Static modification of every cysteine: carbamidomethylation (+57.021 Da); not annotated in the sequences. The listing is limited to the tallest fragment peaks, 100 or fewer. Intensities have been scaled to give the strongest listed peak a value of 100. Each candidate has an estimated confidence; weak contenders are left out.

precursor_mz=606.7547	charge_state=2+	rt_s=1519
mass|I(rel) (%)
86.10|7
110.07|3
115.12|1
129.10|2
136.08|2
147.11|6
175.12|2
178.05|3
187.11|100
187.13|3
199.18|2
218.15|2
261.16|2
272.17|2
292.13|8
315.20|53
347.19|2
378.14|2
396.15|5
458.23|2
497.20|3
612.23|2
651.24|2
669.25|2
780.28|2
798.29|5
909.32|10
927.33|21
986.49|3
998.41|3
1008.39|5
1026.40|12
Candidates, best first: {"EEHTN(deam)GEEVPA": 0.99}
Bonds covered: 7 of 10; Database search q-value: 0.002; Taxon: Amycolatopsis mediterranei; Neutral mass: 1211.495 Da; Stretches of unproven order: E1-H3, P10-A11
Labelled peaks:
- y2, 187.11
- b8, 927.33
- b9, 1026.40
- b8-18, 909.32
- b7, 798.29
- b9-18, 1008.39
- b3, 396.15
- a9, 998.41
- immonium H, 110.07
- b4, 497.20
- b7-18, 780.28
- b6, 669.25
- b5, 612.23
- b3-18, 378.14

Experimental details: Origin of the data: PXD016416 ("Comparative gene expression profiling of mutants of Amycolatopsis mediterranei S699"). The analysed material came from Amycolatopsis mediterranei S699. Experimental condition: material: cells. The enzyme used for digestion was trypsin. MS/MS acquired on Q Exactive.